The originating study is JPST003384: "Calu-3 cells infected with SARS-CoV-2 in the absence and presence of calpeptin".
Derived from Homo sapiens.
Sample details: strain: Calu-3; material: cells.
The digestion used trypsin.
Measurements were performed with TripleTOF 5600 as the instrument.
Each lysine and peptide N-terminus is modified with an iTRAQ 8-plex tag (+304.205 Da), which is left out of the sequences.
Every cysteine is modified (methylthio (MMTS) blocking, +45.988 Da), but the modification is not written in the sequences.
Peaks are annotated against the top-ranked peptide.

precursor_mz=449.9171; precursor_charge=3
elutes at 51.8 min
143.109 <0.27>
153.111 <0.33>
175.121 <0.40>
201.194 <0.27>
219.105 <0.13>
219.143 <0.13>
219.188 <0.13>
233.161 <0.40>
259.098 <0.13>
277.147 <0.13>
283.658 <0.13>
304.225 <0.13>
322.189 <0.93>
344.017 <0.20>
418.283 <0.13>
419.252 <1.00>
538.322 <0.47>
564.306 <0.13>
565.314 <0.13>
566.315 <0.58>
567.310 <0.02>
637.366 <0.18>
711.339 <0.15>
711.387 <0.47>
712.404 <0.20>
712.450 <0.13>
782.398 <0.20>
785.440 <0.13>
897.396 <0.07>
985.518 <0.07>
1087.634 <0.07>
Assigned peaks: 419.252 (b1+), 322.189 (y2+), 566.315 (b2+), 711.387 (y5+), 538.322 (a2+), 175.121 (y1+), 637.366 (b3+), 564.306 (y4+)
Candidates:
* NFAFLEFR (confidence 99%)
Formula: C58[13C]7H94N15[15N]O15
Monoisotopic mass: 1346.7290 Da
Precursor error: +0.4 ppm
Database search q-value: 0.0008
Protein match: Splicing factor U2AF 65 kDa subunit (U2AF2, P26368)
Species: Homo sapiens
Stretches of unproven order: L5-E6